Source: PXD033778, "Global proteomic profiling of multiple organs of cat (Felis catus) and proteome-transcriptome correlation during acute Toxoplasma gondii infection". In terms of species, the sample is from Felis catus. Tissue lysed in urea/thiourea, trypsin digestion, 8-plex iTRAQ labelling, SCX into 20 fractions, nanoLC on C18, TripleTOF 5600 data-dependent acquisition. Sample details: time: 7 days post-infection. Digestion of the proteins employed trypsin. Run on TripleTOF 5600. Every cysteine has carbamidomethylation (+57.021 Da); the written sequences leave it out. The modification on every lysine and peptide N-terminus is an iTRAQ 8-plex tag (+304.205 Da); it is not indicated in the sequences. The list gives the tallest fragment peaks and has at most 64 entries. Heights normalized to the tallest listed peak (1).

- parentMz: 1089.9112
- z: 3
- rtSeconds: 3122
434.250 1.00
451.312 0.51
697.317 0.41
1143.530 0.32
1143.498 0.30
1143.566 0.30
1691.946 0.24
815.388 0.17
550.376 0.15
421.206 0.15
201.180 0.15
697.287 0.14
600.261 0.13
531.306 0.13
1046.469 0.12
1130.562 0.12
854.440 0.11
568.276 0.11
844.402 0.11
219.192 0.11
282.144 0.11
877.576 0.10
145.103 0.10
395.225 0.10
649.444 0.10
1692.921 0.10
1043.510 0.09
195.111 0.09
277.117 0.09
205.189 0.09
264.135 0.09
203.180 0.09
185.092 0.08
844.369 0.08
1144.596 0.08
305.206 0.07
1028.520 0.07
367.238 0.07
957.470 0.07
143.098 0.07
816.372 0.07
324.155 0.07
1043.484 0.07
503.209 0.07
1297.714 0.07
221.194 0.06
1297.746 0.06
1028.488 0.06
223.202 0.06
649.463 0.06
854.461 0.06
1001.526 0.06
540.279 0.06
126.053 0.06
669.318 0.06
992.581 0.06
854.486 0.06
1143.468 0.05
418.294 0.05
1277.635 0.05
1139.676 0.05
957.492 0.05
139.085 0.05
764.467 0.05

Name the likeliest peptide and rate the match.
EPPPEFEFIADPPSISAFDLDVVK [very high, 99%]

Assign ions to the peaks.
- 264.14: int PPS-18
- 282.14: int PPS
- 324.16: int PPE
- 395.23: int PPSI
- 421.21: int PPPE
- 434.25: b1
- 451.31: y1
- 503.21: int PEFE
- 531.31: b2
- 550.38: y2
- 568.28: int PPPEF
- 600.26: int PPEFE
- 649.46: y3
- 697.32: int PPPEFE
- 764.47: y4
- 854.46: b5
- 877.58: y5
- 992.58: y6
- 1001.53: b6
- 1130.56: b7
- 1139.68: y7
- 1277.64: b8
- 1297.75: y9
- 1691.95: y13

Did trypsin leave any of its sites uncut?
None present.

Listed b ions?
b1, b2, b5, b6, b7 and b8.

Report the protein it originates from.
Splicing factor 3a subunit 1 (SF3A1, A0ABI7YLY1), residues 145 to 168.